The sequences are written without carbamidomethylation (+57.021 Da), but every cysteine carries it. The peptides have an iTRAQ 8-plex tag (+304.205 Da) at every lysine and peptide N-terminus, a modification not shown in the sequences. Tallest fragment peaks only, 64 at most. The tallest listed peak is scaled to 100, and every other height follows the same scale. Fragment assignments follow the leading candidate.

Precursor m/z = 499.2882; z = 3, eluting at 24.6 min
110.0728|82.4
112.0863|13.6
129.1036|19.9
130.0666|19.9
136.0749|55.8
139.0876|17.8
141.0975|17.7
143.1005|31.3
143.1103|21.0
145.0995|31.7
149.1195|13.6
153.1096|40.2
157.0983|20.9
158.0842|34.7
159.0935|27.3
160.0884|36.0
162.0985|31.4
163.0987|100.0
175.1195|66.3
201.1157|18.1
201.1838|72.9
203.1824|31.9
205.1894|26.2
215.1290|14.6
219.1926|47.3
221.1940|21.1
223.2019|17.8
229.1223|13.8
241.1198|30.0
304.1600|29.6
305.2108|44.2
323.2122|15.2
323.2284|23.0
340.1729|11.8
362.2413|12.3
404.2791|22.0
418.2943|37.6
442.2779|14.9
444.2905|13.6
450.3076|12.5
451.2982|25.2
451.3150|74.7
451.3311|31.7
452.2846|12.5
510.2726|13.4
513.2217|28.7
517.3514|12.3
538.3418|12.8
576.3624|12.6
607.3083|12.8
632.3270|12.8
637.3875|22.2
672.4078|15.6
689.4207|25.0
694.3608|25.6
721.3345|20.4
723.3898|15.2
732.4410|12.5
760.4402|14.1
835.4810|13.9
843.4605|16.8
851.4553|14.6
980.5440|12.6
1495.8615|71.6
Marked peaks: {"112.0863": "imm(R-17)", "175.1195": "y1", "304.1600": "y5^2", "305.2108": "intact tag", "510.2726": "y4", "607.3083": "y5", "672.4078": "b3-17", "689.4207": "b3", "694.3608": "y6"}
Peptide matches:
* RIDISPSTFR (strong)
Formula: C59[13C]7H110N19[15N]O19
Bonds covered: 5 of 9
Protein match: Thyroid hormone receptor associated protein 3 (THRAP3, A0ABI7YUA9)
Location: 682-691
Observed mass: 1494.843 Da
Order not fixed by the main ion series: R1-D3, S7-F9

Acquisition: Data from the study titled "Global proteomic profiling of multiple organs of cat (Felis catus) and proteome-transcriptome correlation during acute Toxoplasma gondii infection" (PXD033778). Sample source (organism): Felis catus. Cats were orally infected with Toxoplasma gondii PRU cysts or given PBS, and six organs were harvested on day 7 post-infection. iTRAQ 8-plex proteomics compared infected and control cats in each organ. Recorded for this sample: time: 7 days post-infection. The peptides come from proteins digested with trypsin. Instrument | TripleTOF 5600.